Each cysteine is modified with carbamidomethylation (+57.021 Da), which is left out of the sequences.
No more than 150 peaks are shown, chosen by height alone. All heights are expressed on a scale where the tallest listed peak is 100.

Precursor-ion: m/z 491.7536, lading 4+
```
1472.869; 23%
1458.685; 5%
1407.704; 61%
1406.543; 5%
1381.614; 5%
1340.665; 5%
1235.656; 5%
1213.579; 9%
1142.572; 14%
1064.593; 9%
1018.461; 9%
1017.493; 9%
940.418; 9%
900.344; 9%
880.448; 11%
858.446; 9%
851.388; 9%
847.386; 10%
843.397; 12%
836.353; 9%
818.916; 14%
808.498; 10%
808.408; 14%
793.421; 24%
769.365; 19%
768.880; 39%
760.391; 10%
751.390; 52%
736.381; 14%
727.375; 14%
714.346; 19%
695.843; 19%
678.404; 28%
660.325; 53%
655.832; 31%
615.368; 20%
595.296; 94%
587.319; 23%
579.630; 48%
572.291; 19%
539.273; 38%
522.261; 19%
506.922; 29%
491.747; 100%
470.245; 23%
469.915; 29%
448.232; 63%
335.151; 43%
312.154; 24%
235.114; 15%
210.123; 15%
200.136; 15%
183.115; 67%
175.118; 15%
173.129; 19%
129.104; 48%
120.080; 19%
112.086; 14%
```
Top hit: QVTVEPHRHEGVFICR
Assignment confidence: 0.99
Chemical formula: C85H134N28O24S; Calculated monoisotopic mass: 1962.9846 Da; Matched intensity: 49%; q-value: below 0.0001; Source protein: rRNA 2'-O-methyltransferase fibrillarin (LOC109080520, A0A8C1P7I6); Species: Cyprinus carpio; Order taken from the database: Q1-V2, T3-V4, H7-R8, G11-V12
Interpreted peaks:
m/z 175.118: y1
m/z 335.151: y2
m/z 448.232: y3
m/z 595.296: y4
m/z 751.390: y6
m/z 880.448: y7
m/z 1017.493: y8
m/z 655.832: y10++
m/z 1407.704: y11
m/z 469.915: y11+++
m/z 768.880: y12++
m/z 579.630: y14+++
m/z 695.843: y11-NH3++
m/z 210.123: b2-H2O
m/z 312.154: b3-NH3
m/z 539.273: b5-H2O
m/z 200.136: a2
m/z 714.346: internal PHRHEG
m/z 112.086: R-NH3 immonium
m/z 120.080: F immonium
m/z 470.245: y11+++ iso1

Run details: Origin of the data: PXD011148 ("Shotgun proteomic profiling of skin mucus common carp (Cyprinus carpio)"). This one is from Cyprinus carpio. Experimental condition: material: skin mucus; treatment: Ichthyophthirius multifiliis exposure by cohabitation; time: 9 days post-exposure; group: exposed 9 days. The peptides come from proteins digested with trypsin. Acquisition instrument: TripleTOF 5600.